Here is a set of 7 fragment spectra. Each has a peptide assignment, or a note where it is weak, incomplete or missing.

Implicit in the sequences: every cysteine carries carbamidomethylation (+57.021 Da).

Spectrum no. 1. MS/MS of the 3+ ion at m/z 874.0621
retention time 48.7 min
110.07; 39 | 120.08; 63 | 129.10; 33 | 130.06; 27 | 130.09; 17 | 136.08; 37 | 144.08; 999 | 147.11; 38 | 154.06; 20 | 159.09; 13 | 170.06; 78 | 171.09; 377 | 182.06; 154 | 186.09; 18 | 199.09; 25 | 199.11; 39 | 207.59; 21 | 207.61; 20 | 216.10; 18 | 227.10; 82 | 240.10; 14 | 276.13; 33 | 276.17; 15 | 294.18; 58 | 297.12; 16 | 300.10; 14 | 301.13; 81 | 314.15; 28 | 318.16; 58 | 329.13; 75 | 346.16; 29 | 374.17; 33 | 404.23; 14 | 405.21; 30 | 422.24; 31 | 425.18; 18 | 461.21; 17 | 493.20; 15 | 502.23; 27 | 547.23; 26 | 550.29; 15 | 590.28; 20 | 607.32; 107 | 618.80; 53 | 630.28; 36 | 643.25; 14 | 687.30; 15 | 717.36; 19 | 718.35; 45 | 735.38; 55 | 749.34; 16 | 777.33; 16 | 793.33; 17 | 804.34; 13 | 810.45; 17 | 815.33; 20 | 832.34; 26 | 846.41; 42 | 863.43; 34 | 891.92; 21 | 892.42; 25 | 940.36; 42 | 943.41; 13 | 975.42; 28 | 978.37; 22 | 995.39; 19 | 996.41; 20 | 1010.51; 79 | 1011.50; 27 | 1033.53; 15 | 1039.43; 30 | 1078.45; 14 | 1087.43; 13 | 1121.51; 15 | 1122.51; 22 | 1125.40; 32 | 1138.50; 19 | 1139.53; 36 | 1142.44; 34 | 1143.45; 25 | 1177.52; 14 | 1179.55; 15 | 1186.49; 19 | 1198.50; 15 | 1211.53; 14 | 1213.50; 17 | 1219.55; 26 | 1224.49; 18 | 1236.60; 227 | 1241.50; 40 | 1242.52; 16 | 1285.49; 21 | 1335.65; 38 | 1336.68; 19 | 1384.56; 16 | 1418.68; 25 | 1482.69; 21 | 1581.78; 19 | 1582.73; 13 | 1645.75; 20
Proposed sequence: [Formyl]-WFNTNYHYMVPEFQQGQQFK
Posterior probability: 70%
Other contenders: WFNT[Formyl]NYHYMVPEFQQGQQFK - 10%
Localization is not certain.
Observed mass: 2619.164 Da
Fragment annotation (top candidate): 110.07 imm(H), 120.08 imm(F), 129.10 y1-H2O, 130.09 y1-NH3, 136.08 imm(Y), 147.11 y1, 159.09 imm(W), 276.17 y2-H2O, 294.18 y2, 314.15 QQG internal, 374.17 PEF internal, 405.21 y3-NH3, 422.24 y3, 461.21 FQQG internal, 493.20 NTNY internal, 502.23 PEFQ internal, 550.29 y4, 590.28 y5-NH3, 607.32 y5, 618.80 y10++, 643.25 b9++, 687.30 PEFQQG internal, 718.35 y6-NH3, 735.38 y6, 846.41 y7-NH3, 863.43 y7, 943.41 b14++, 1010.51 y8, 1121.51 y18-NH3++, 1122.51 y9-NH3, 1139.53 y9, 1236.60 y10, 1285.49 b9, 1335.65 y11, 1384.56 b10

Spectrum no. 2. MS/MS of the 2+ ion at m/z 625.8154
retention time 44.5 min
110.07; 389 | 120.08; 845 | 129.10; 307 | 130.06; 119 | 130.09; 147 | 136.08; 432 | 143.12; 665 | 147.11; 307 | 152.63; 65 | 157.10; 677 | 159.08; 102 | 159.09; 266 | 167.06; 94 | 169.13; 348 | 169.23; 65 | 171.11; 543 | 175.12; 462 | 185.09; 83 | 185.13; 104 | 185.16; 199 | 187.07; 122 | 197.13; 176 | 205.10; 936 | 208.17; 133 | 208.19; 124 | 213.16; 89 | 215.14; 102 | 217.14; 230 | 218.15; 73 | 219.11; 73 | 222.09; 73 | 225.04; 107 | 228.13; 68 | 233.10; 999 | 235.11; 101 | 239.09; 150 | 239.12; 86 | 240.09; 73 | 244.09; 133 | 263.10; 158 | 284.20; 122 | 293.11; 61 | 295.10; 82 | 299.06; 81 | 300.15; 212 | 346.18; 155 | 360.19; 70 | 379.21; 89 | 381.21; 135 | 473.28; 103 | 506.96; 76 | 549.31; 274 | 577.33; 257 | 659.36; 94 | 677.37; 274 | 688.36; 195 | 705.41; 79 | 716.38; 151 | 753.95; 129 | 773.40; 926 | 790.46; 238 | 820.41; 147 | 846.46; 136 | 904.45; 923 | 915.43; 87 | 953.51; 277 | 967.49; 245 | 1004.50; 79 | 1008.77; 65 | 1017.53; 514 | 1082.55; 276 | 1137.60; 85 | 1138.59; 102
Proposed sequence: TMIMGGWGIQR isolated at M+1
Posterior probability: 99%
Theoretical neutral mass: 1248.6107 Da | Backbone bonds with an ion: 7 of 10 | Observed mass: 1249.616 Da (M+1 peak) | Order taken from the database: T1-M2, G8-Q10
Fragment annotation: 159.09 imm(W), 175.12 y1, 205.10 a2, 233.10 b2, 346.18 b3, 473.28 y4, 659.36 y5, 716.38 y6, 773.40 y7, 904.45 y8, 1017.53 y9

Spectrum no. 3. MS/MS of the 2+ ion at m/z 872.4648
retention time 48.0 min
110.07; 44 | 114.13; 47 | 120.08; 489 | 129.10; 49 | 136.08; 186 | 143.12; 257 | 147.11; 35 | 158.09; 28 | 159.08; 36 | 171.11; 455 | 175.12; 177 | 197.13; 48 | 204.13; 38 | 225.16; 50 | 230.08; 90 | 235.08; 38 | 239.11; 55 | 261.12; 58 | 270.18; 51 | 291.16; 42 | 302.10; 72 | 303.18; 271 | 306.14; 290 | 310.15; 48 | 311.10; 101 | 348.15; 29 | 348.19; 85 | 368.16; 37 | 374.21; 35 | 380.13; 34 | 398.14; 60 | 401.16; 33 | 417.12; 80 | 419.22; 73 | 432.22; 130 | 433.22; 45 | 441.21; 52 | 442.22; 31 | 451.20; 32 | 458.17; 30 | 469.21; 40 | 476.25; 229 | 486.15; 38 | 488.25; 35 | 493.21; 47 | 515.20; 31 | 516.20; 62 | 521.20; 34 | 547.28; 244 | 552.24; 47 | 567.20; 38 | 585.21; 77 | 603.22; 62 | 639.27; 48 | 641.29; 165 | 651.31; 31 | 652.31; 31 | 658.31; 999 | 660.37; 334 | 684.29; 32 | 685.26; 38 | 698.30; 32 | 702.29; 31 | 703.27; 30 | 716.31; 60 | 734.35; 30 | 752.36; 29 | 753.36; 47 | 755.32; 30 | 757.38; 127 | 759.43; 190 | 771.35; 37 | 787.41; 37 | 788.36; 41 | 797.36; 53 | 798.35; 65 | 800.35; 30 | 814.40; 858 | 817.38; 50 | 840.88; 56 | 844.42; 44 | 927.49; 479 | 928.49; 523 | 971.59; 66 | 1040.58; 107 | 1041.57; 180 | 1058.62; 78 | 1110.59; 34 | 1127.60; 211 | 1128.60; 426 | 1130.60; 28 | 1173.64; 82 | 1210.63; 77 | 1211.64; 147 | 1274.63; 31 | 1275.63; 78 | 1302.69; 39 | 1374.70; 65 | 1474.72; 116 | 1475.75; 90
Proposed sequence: AVVN[Deamidated]GEDSVLVLAGAGSGK
Posterior probability: 98%
Theoretical neutral mass: 1742.9050 Da | Backbone bonds with an ion: 14 of 18 | Observed mass: 1742.915 Da | Order taken from the database: A1-V2, N4-G5, V9-L10, A15-G16
Fragment annotation: 129.10 y1-H2O, 143.12 a2, 147.11 y1, 171.11 b2, 204.13 y2, 270.18 b3, 291.16 y3, 302.10 N[Deamidated]GE internal, 401.16 VN[Deamidated]GE internal, 417.12 N[Deamidated]GED internal, 419.22 y5, 442.22 b5, 476.25 y6, 547.28 y7, 660.37 y8, 755.32 b8-H2O, 759.43 y9, 787.41 y17++, 971.59 y11, 1058.62 y12, 1173.64 y13, 1302.69 y14, 1474.72 y16

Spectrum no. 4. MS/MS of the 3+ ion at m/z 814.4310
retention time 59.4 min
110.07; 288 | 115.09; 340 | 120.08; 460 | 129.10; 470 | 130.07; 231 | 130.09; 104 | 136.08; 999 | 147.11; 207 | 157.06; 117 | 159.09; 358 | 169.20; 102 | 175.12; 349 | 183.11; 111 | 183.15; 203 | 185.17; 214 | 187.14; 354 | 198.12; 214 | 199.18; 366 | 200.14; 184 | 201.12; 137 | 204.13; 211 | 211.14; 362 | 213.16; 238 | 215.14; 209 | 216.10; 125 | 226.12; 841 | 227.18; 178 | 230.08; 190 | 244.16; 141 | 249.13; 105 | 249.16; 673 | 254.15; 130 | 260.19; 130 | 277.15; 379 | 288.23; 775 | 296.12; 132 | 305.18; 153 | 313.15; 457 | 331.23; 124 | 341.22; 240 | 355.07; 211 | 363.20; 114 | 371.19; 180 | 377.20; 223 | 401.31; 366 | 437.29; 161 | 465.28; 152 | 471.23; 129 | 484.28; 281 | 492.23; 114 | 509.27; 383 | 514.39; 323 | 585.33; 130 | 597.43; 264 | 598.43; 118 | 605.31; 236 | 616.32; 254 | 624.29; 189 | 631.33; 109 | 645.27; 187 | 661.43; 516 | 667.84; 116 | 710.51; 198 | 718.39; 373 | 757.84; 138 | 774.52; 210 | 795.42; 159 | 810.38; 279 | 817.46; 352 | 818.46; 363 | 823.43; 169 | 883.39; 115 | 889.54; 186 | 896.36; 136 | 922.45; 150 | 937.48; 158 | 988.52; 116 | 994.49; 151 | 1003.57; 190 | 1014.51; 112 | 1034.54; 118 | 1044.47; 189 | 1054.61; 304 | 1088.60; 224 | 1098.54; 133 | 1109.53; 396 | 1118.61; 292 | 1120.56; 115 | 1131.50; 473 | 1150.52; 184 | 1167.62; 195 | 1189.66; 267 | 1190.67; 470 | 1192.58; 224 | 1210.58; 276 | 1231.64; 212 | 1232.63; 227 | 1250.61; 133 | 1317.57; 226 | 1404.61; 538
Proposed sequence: KPLEYYQNN[Deamidated]VTGTLVLLDAMR isolated at M+2
Posterior probability: 50%
Other contenders: KPLEYYQN[Deamidated]NVTGTLVLLDAMR isolated at M+2 - 30%; KPLEYYQNNVTGTLVLLDAMR isolated at M+3 - 5%
Either deamidation, or the instrument picked a heavier isotope.
Observed mass: 2440.271 Da (M+2 peak)
Fragment annotation (top candidate): 136.08 imm(Y), 175.12 y1, 377.20 y3, 492.23 y4, 605.31 y5, 718.39 y6, 817.46 y7, 818.46 y7 iso1, 823.43 y15++, 922.45 b7, 1088.60 y10, 1098.54 y19-H2O++, 1189.66 y11, 1190.67 y11 iso1, 1250.61 b10

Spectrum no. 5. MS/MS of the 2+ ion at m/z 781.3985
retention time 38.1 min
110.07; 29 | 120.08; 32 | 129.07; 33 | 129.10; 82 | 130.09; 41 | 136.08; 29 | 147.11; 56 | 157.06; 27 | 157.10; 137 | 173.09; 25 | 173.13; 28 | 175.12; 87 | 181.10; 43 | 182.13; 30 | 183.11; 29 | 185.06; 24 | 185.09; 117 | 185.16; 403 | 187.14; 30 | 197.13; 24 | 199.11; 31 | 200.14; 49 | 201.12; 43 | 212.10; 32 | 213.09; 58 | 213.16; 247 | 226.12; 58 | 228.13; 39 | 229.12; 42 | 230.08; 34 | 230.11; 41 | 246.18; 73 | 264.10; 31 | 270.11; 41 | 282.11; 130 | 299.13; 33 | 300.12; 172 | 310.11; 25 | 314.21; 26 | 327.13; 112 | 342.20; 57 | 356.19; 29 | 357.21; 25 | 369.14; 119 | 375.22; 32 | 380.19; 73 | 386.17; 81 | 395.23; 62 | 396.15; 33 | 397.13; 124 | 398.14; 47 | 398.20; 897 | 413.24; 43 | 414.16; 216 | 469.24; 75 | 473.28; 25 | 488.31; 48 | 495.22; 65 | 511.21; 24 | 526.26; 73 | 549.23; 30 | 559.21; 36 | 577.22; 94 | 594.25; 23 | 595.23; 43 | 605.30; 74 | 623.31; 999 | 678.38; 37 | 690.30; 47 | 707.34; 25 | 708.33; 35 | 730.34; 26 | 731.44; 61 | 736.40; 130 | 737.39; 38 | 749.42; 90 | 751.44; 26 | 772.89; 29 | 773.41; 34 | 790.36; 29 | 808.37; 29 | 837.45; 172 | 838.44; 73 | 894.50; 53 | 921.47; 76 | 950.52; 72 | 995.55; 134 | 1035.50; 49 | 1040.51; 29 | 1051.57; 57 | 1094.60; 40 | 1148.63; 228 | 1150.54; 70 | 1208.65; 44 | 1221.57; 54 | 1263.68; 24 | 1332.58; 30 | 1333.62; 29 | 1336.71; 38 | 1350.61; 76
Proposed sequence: SPDNPTLTLPGAPD[Dehydrated]GK
Posterior probability: 85%
Theoretical neutral mass: 1560.7784 Da | Backbone bonds with an ion: 11 of 15 | Observed mass: 1560.782 Da | Order taken from the database: S1-P2, T6-L7, P13-G15
Fragment annotation: 129.07 GA internal, 129.10 y1-H2O, 130.09 y1-NH3, 147.11 y1, 157.10 a2, 181.10 PT-H2O internal, 185.09 b2, 199.11 PT internal, 212.10 NP internal, 213.09 PD internal, 226.12 PGA internal, 230.08 DN internal, 282.11 b3-H2O, 300.12 b3, 327.13 PDN internal, 380.19 y4-H2O, 386.17 a4, 396.15 b4-H2O, 397.13 b4-NH3, 398.20 y4, 413.24 PTLT internal, 414.16 b4, 469.24 y5, 511.21 b5, 526.26 y6, 594.25 b6-H2O, 595.23 b6-NH3, 605.30 y7-H2O, 623.31 y7, 707.34 b7-H2O, 708.33 b7-NH3, 736.40 y8, 837.45 y9, 921.47 b9-H2O, 1051.57 y11, 1148.63 y12

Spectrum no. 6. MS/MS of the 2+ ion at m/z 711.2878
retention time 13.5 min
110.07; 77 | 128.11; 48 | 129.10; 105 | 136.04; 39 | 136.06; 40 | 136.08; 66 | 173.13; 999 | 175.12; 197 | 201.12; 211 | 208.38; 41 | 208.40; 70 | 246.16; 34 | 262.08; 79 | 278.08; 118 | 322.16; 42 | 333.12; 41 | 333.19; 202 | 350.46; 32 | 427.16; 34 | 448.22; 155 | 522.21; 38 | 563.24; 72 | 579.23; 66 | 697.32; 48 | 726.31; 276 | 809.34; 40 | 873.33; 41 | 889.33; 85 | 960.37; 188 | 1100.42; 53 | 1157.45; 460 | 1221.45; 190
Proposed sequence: TVGGM[Oxidation]AM[Dioxidation]YDDSAR
Posterior probability: 90%
Theoretical neutral mass: 1420.5599 Da | Backbone bonds with an ion: 9 of 12 | Observed mass: 1420.561 Da | Order taken from the database: T1-V2, G3-M5
Fragment annotation: 136.08 imm(Y), 173.13 a2, 175.12 y1, 201.12 b2, 246.16 y2, 262.08 GGM[Oxidation] internal, 333.12 GGM[Oxidation]A internal, 333.19 y3, 448.22 y4, 563.24 y5, 726.31 y6, 889.33 y7, 960.37 y8, 1100.42 y10-CH4SO, 1157.45 y11-CH4SO, 1221.45 y11

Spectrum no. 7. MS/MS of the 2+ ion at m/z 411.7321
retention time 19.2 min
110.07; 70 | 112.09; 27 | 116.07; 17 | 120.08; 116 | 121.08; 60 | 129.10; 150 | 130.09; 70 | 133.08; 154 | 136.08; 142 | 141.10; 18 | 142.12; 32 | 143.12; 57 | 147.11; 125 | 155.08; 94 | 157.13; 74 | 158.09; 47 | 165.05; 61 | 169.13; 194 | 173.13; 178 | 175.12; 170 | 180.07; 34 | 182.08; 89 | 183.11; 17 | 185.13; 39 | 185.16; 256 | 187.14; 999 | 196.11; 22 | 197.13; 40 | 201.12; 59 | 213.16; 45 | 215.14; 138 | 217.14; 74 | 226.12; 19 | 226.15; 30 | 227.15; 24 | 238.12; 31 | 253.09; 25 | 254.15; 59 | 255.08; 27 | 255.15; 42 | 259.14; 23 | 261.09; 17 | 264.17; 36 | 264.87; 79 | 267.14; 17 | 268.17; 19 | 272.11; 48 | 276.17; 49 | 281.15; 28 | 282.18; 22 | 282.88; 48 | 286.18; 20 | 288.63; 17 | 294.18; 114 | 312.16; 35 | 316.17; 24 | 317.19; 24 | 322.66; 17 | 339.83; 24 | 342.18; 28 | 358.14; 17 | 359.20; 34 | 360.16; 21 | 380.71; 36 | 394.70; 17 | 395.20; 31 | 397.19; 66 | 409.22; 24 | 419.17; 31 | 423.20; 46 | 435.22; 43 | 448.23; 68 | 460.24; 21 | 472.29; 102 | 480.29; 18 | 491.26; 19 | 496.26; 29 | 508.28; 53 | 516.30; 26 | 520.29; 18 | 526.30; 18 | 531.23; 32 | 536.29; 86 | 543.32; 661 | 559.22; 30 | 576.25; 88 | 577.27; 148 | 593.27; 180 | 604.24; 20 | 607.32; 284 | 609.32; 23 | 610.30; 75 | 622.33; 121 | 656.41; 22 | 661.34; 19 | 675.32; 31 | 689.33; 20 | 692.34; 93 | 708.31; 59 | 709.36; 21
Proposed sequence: TLALM[Oxidation]TR isolated at M+1
Posterior probability: 99%
Theoretical neutral mass: 820.4477 Da | Backbone bonds with an ion: 5 of 6 | Observed mass: 821.450 Da (M+1 peak) | Order taken from the database: T1-L2
Fragment annotation: 112.09 imm(R-NH3), 158.09 y1-NH3, 175.12 y1, 187.14 a2, 197.13 b2-H2O, 215.14 b2, 259.14 y2-NH3, 268.17 b3-H2O, 276.17 y2, 286.18 b3, 359.20 y3-CH4SO, 423.20 y3, 472.29 y4-CH4SO, 536.29 y4, 543.32 y5-CH4SO, 607.32 y5, 656.41 y6-CH4SO

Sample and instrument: The protease used was trypsin. MS/MS on Q Exactive, fragmentation by HCD.